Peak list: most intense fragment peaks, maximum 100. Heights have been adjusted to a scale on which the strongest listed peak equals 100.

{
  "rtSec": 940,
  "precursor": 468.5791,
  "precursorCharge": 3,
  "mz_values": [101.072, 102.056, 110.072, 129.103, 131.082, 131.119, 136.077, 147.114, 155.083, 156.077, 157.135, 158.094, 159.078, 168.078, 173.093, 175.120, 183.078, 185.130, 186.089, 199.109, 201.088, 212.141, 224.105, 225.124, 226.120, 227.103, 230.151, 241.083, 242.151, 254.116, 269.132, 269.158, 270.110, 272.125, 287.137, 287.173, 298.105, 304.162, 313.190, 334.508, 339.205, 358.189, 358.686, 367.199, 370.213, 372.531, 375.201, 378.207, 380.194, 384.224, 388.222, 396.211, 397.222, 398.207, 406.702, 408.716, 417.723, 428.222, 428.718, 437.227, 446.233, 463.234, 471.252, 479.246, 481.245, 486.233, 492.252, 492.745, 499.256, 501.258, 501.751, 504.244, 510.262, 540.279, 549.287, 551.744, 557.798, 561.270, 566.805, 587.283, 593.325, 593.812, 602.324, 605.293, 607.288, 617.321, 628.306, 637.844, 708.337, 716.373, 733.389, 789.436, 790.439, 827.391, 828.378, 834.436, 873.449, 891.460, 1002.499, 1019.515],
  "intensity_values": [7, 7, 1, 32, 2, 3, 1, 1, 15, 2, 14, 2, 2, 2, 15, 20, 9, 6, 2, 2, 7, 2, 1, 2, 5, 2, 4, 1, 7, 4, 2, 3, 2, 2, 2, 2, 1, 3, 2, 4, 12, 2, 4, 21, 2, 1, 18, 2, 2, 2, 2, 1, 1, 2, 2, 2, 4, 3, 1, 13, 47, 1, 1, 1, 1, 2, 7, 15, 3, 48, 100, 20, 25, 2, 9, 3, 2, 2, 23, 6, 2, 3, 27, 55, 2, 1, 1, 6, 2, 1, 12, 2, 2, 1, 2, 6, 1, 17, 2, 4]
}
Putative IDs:
* EAALQGTKTEAER - almost certain, 99%
Formula: C57H98N18O23 | Theoretical neutral mass: 1402.7052 Da | Error: +7.3 ppm | Share of listed intensity explained: 78% | Cleavages seen: 12 of 12 | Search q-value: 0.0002 | Order taken from the database: none
Peak labels: 501.751 (y9-NH3^2+); 605.293 (y5); 501.258 (y9-H2O^2+); 446.233 (y8^2+); 602.324 (y11^2+); 510.262 (y9^2+); 566.805 (y10^2+); 367.199 (y6^2+); 175.120 (y1); 504.244 (y4); 375.201 (y3); 891.460 (y8); 173.093 (a2); 157.135 (AL-CO internal); 437.227 (y8-H2O^2+); 733.389 (y6); 183.078 (b2-H2O); 242.151 (LQ internal); 101.072 (imm Q); 102.056 (a1); 201.088 (b2); 185.130 (AL internal); 637.844 (y12^2+); 834.436 (y7); 587.283 (y5-H2O); 417.723 (y7^2+); 230.151 (TK internal); 254.116 (b3-H2O); 358.686 (y6-NH3^2+); 1019.515 (y9); 304.162 (y2); 593.812 (y11-NH3^2+); 269.158 (GTK-H2O internal); 158.094 (y1-NH3); 408.716 (y7-H2O^2+); 272.125 (b3); 378.207 (y10^3+); 486.233 (y4-H2O); 1002.499 (y9-NH3); 557.798 (y10-H2O^2+); 313.190 (ALQ internal); 287.137 (y2-NH3); 358.189 (y6-H2O^2+); 159.078 (GT internal); 186.089 (QG internal); 388.222 (GTKT internal); 287.173 (GTK internal); 212.141 (TK-H2O internal); 384.224 (AALQ internal); 131.082 (GT-CO internal); 370.213 (ALQG internal); 873.449 (y8-H2O)

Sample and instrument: Experimental condition: run type: standard; material: synthetic tryptic peptide pool. These are HCD spectra acquired on Orbitrap Fusion ETD. No biological sample was used; the peptides were synthesised.